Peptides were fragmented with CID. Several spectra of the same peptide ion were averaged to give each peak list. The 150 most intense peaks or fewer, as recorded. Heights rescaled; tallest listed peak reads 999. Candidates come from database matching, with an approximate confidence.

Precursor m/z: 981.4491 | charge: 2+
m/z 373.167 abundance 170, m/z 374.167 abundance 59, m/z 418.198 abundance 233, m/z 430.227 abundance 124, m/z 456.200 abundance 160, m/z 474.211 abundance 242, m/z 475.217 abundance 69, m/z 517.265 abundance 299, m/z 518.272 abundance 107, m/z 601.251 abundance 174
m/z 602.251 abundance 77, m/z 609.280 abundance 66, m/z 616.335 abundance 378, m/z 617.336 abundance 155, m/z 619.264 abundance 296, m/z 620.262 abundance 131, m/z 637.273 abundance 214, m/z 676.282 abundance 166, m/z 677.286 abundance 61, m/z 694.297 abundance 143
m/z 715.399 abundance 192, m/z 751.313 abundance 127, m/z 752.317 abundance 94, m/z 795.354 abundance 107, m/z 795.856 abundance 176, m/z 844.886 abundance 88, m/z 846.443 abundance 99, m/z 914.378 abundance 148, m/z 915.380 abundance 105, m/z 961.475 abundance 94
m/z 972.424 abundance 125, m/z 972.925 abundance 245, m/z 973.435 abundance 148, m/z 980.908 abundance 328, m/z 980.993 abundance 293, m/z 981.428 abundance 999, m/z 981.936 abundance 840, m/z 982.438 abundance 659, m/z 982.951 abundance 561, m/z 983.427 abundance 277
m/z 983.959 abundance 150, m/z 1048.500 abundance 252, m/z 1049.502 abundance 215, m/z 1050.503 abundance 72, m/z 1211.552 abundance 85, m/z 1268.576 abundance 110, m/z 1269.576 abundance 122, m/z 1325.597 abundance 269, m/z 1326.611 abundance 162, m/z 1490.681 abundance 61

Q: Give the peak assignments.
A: b4 (373.17), b4 M+1 (374.17), y3 (418.20), b5-H2O (456.20), b5 (474.21), b5 M+1 (475.22), y4 (517.27), y4 M+1 (518.27), a6 (609.28), y5 (616.34), y5 M+1 (617.34), b6-H2O (619.26), b6-H2O M+1 (620.26), b6 (637.27), b7-H2O (676.28), b7-H2O M+1 (677.29), b7 (694.30), y6 (715.40), b8 (751.31), b8 M+1 (752.32), y14++ (795.35), y14++ M+1 (795.86), y15++ (844.89), y7 (846.44), b9 (914.38), b9 M+1 (915.38), y8 (961.48), precursor-H2O++ (972.42), precursor-NH3++ (972.93), precursor-NH3++ M+1 (973.44), precursor++ (981.43), precursor++ M+1 (981.94), precursor++ M+2 (982.44), precursor++ M+3 (982.95), y9 (1048.50), y9 M+1 (1049.50), y9 M+2 (1050.50), y10 (1211.55), y11 (1268.58), y11 M+1 (1269.58), y12 (1325.60), y12 M+1 (1326.61)

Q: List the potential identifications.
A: DGTVTYGGYSDMVVVNER
Posterior probability: 0.99

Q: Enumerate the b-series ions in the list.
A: b4, b5, b6, b7, b8 and b9.

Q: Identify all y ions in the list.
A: y3, y4, y5, y6, y7, y8, y9, y10, y11, y12, y14 and y15.

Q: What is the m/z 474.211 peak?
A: m/z 474.211 corresponds to b5, i.e. the first 5 residues (DGTVT), charge 1+.